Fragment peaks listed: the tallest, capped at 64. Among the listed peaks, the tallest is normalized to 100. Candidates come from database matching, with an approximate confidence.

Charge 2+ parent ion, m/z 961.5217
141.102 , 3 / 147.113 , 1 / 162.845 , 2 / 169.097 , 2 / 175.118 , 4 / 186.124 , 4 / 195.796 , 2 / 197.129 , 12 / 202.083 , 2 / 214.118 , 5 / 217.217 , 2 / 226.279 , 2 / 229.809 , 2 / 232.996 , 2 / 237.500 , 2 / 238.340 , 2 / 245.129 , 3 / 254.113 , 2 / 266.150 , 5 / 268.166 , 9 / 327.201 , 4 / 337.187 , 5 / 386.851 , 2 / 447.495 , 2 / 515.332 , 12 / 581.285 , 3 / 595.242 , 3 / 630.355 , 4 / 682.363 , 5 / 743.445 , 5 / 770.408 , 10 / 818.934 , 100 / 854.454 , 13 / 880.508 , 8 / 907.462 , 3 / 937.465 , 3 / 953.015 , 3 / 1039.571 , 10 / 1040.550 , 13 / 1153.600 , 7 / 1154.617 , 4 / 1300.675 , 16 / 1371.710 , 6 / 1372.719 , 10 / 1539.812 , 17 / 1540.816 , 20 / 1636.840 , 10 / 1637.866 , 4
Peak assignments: 141.102 is int. AP-CO | 169.097 is int. AP | 175.118 is y1 | 197.129 is b2-H2O | 266.150 is int. APP | 268.166 is b3-H2O | 337.187 is int. APPA | 515.332 is y4 | 630.355 is y5 | 743.445 is y6 | 770.408 is y13^2+ | 818.934 is y14^2+ | 854.454 is y15^2+ | 880.508 is y7 | 953.015 is precursor-NH3^2+ | 1040.550 is y8 | 1153.600 is y9 | 1300.675 is y10 | 1371.710 is y11 | 1539.812 is y13 | 1540.816 is y13 isotope | 1636.840 is y14
Sequence: LTAPPAAFLC[Carbamidomethyl]HLDNLLR (prob. 0.99)
Modified residues: carbamidomethylation on C10
Elemental formula: C87H140N24O23S
Source protein: Non-homologous end-joining factor 1 (NHEJ1, Q9H9Q4)
Precursor neutral mass: 1921.029 Da

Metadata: In terms of species, the sample is from Homo sapiens. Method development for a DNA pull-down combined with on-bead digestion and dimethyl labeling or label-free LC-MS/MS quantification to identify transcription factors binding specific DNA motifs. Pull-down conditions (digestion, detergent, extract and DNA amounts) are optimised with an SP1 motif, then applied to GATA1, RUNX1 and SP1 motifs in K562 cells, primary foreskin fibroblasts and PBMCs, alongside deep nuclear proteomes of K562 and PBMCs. Sample details: material: peripheral blood mononuclear cell nuclear extract; treatment: none (nuclear proteome); extract: nuclear extract, FASP digest; method: label-free, SAX fractionation; fraction: SAX pH 4. Peptides were generated by digestion with trypsin. Tandem mass spectra were obtained by HCD.